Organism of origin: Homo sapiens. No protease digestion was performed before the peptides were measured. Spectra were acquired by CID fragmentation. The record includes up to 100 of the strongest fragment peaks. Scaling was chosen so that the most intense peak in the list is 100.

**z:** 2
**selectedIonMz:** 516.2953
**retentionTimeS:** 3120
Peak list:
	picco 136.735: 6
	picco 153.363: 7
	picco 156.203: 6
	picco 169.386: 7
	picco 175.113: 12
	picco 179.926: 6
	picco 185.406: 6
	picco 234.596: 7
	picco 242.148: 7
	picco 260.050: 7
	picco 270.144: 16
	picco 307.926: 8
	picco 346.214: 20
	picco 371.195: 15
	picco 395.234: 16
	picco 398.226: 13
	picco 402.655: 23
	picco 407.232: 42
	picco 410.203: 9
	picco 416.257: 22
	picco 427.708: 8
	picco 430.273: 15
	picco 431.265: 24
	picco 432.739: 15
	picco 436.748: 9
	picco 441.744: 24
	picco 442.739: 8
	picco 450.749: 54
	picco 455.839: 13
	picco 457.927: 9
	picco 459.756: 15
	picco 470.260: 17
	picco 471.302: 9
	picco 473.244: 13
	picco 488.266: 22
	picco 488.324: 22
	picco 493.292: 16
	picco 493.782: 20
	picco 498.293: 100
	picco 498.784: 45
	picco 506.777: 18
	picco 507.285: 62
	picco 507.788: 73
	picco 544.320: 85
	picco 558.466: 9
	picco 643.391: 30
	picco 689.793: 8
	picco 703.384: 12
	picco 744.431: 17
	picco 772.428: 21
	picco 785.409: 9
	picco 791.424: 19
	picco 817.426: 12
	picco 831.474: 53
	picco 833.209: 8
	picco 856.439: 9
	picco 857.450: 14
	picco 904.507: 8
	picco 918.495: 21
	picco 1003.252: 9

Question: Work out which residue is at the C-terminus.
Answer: Residue: leucine or isoleucine (L/I).

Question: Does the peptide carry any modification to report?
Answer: No, none.

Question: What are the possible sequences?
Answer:
- ISSTVQRQL: high

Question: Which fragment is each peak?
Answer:
mz,ion
544.320,y4
507.788,precursor-NH3++
507.285,precursor-H2O++
450.749,b8++
831.474,y7
407.232,y7-H2O++
643.391,y5
441.744,b8-H2O++
416.257,y3
488.266,b5
918.495,y8
772.428,b7
744.431,y6
470.260,b5-H2O
270.144,b3-H2O
459.756,y8++
371.195,b4-H2O
242.148,y2-H2O

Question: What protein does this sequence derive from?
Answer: Inactive rhomboid protein 2 (RHBDF2, Q6PJF5), residues 386 to 394.

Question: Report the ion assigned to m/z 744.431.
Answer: The peak at m/z 744.431 is y6: the last 6 residues (TVQRQL), charge 1+.

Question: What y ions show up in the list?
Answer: y3, y4, y5, y6, y7 and y8.

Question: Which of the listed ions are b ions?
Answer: b5, b7 and b8.